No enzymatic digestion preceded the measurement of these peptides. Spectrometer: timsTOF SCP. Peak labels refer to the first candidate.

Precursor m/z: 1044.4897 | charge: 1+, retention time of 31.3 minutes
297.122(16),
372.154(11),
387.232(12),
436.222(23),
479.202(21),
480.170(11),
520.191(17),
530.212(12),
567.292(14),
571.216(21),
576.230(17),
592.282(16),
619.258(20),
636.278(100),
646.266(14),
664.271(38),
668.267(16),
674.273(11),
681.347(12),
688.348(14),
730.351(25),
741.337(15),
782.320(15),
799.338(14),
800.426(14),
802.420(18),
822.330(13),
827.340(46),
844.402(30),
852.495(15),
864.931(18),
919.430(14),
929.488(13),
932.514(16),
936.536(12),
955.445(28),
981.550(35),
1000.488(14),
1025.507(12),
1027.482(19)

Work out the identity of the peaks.
567.29: y4; 681.35: y6 +GG; 844.40: y7 +Y; 664.27: b6; 827.34: b7 +Y; 955.45: b8 +K; 646.27: b6-H2O; 636.28: a6; 799.34: a7; 1027.48: prec-NH3

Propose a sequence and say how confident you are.
AEYGGWYKA (near certain)

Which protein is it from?
Kinesin light chain 4 (KLC4, Q9NSK0), residues 447 to 455.

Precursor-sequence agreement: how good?
With a calculated m/z of 1044.4785, the error comes to +10.7 ppm.